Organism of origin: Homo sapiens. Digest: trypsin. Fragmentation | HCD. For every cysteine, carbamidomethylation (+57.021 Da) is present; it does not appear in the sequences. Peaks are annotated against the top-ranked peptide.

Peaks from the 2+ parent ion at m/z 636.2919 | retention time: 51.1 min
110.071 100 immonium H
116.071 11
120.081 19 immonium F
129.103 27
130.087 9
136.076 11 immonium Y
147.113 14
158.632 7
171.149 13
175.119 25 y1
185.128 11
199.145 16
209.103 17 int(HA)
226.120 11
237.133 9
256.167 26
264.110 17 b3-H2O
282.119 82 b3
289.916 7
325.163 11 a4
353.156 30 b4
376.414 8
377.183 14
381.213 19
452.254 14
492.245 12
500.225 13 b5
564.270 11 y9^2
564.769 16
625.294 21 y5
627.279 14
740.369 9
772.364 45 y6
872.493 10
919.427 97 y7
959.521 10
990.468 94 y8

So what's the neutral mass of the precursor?
1270.569 Da, i.e. (m/z − 1.00728) × 2.

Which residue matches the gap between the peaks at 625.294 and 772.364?
For a gap of 147.070, the match is phenylalanine (F), with residue mass 147.068.

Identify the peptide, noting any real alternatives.
SGHAFFYTGER
Estimated probability: 0.99
Lower-ranked matches: -

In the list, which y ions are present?
y1, y5, y6, y7, y8 and y9.

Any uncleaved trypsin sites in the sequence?
None were missed.

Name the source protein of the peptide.
Meprin A subunit alpha (MEP1A, Q16819), residues 698 to 708.

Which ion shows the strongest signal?
m/z: 110.071 | Ion: immonium H | Description: the immonium ion of histidine